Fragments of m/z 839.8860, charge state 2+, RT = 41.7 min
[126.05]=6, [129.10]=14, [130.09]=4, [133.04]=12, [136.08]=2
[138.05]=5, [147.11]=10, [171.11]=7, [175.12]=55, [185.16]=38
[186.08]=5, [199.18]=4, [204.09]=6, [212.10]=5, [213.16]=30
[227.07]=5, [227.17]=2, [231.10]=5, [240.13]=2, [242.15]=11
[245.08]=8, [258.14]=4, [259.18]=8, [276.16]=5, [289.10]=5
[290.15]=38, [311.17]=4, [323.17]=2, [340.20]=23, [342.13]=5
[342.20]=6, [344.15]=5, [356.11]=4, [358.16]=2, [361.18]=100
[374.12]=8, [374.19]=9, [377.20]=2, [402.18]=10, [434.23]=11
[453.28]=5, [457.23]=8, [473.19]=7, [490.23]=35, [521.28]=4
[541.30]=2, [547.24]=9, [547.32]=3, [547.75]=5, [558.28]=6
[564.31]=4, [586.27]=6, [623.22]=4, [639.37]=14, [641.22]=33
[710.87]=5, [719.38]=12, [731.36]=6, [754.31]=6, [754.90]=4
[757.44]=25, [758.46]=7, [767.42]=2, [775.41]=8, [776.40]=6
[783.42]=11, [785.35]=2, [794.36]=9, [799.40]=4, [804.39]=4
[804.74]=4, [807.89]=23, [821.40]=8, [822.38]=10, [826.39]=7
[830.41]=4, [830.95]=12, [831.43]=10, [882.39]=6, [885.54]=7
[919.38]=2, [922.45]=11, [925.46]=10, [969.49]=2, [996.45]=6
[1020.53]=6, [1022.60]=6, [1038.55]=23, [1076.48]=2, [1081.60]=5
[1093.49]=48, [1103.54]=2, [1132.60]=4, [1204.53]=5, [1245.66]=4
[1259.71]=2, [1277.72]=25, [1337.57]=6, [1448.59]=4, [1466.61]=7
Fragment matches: 175.12 (y1 +R), 290.15 (y2 +D), 361.18 (y3 +A), 490.23 (y4 +E), 641.22 (y5 +C(triox)), 754.31 (y6 +I), 882.39 (y7 +K), 1093.49 (y9 +PN), 1337.57 (y11 +DE), 1466.61 (y12 +E), 213.16 (b2 +IV), 342.20 (b3 +E), 457.23 (b4 +D), 586.27 (b5 +E), 925.46 (b8 +PNK), 1038.55 (b9 +I), 1204.53 (y10-H2O), 1448.59 (y12-H2O), 1020.53 (b9-H2O), 185.16 (a2), 558.28 (a5), 212.10 (internal-PN), 227.07 (internal-ED-H2O), 245.08 (internal-ED), 340.20 (internal-PNK), 342.13 (internal-DEP), 344.15 (internal-VED), 356.11 (internal-EDE-H2O), 374.12 (internal-EDE), 453.28 (internal-PNKI), 473.19 (internal-VEDE)
Peptide candidates:
1) IVEDEPNKIC(triox)EADR 90%
Modifications: trioxidation on C10
Theoretical neutral mass: 1677.7516 Da
Matched intensity: 54%
Backbone bonds with an ion: 11 of 13
From protein: Exportin-2 (CSE1L, P55060)
Position in protein: 76-89
Measured neutral mass: 1677.757 Da

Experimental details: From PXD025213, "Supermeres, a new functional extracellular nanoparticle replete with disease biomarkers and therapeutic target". The sample derives from Homo sapiens. Peptides were generated by digestion with trypsin. Peptides were fragmented with HCD and the spectra were recorded on Q Exactive Plus.